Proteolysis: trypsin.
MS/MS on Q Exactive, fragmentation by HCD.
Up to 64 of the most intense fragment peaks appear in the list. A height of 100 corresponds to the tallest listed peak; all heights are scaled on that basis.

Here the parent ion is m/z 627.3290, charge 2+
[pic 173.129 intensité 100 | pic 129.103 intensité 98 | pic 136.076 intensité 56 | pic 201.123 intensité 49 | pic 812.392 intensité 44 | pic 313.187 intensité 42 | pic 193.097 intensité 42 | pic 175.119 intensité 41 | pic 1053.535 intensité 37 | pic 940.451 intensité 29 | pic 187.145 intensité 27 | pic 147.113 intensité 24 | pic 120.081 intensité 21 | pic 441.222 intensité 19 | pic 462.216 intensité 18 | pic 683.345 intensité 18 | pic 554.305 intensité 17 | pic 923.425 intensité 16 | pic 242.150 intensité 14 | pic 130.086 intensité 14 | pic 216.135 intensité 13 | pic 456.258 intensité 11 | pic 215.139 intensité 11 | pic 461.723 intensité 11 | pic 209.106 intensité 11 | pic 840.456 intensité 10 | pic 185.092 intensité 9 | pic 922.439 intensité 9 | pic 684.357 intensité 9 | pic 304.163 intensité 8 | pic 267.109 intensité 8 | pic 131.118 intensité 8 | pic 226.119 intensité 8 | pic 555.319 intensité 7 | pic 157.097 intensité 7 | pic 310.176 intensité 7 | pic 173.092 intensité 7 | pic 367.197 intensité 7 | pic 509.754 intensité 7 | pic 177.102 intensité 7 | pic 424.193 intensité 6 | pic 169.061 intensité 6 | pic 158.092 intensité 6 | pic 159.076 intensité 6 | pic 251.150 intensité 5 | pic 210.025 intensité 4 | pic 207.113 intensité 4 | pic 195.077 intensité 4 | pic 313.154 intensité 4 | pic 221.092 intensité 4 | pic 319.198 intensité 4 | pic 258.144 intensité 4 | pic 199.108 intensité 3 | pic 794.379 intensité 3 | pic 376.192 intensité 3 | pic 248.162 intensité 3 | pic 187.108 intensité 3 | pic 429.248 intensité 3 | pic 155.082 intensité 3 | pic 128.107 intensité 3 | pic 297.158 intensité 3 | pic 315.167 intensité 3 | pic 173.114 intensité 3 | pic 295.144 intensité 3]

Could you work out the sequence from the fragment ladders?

Neutral mass 1252.643 Da (precursor m/z 627.3290, 2+).

y ladder from the C-terminus, baseline water + proton = 19.018:
y1 175.119: +156.101 = R
y2 304.163: +129.044 = E
y3 441.222: +137.059 = H
y4 554.305: +113.083 = L/I
y5 683.345: +129.040 = E
y6 812.392: +129.047 = E
y7 940.451: +128.059 = Q
y8 1053.535: +113.084 = L/I
What is left from the last y ion to MH+: 200.12 = a gap consistent with L/I + S, or T + V

So far the sequence reads {200.12}LQEELHER, with masses in place of the unread parts. L stands for leucine or isoleucine, which have the same mass.

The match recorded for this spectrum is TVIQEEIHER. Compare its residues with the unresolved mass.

The gap of 200.12 is TV, calculated 200.116.
The whole peptide comes to 1252.641 Da, against 1252.643 measured.

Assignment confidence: 0.99
Ion assignments: 158.092 -> y1-17, 173.129 -> a2, 175.119 -> y1, 201.123 -> b2, 242.150 -> internal IQ, 251.150 -> internal IH, 267.109 -> internal HE, 304.163 -> y2, 424.193 -> y3-17, 441.222 -> y3, 461.723 -> y7-18^2, 462.216 -> y7-17^2, 554.305 -> y4, 683.345 -> y5, 794.379 -> y6-18, 812.392 -> y6, 922.439 -> y7-18, 923.425 -> y7-17, 940.451 -> y7, 1053.535 -> y8